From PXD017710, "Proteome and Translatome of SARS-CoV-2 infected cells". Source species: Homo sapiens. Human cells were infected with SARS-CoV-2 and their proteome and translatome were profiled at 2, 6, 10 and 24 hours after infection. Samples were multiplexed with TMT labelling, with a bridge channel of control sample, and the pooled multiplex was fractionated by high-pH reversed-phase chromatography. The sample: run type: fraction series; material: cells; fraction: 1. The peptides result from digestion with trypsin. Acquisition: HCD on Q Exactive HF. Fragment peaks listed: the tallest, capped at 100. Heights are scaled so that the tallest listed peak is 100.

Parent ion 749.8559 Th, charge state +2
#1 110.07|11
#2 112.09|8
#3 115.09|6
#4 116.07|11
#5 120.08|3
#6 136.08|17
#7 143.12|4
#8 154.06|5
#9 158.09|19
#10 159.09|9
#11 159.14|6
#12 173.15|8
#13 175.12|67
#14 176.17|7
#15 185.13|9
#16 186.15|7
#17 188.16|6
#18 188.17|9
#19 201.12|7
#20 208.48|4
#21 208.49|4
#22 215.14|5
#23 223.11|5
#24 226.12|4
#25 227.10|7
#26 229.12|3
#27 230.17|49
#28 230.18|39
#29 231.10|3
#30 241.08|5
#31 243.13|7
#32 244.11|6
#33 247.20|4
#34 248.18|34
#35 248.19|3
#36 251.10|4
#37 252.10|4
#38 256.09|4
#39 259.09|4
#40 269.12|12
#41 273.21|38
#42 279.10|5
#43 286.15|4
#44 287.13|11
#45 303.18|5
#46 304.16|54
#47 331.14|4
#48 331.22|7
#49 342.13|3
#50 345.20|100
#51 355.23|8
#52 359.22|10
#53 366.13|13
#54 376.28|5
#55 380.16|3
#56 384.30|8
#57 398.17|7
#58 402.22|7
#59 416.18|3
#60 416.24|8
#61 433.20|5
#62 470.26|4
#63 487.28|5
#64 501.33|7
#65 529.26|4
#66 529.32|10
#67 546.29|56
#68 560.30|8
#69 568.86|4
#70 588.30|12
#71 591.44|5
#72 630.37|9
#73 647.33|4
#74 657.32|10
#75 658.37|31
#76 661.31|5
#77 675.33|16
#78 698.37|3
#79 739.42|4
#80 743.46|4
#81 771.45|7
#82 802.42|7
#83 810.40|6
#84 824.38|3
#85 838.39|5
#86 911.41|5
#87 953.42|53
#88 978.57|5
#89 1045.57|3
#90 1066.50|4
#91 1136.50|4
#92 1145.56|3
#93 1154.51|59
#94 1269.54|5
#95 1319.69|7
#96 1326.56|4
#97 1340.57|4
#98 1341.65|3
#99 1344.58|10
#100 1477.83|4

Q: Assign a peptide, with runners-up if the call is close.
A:
* (+229.16)-N(+0.98)GWSYDIEER, 0.99

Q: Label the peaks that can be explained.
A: y(1) (175.12), y(2) (304.16), y(3) (433.20), y(4) (546.29), y(5) (661.31), y(6) (824.38), y(7) (911.41), y(9) (1154.51), b(1) (345.20), b(2) (402.22), b(3) (588.30), b(4) (675.33), b(5) (838.39), b(6) (953.42), b(7) (1066.50), y(1)-17 (158.09), y(2)-18 (286.15), y(2)-17 (287.13), y(3)-17 (416.18), y(4)-17 (529.26), y(9)-18 (1136.50), b(4)-18 (657.32), a(3) (560.30), a(4) (647.33), a(5) (810.40), internal DI-28 (201.12), internal IE-28 (215.14), internal SY-28 (223.11), internal DI (229.12), internal EE-28 (231.10), internal EE-18 (241.08), internal IE (243.13), internal GW (244.11), internal SY (251.10), internal EE (259.09), internal YD (279.10), internal GWS (331.14), internal SYD (366.13), immonium R-17 (112.09), immonium Y (136.08), immonium W (159.09), cleaved tag (230.17)

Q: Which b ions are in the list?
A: b1, b2, b3, b4, b5, b6 and b7.

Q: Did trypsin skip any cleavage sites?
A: The peptide contains none.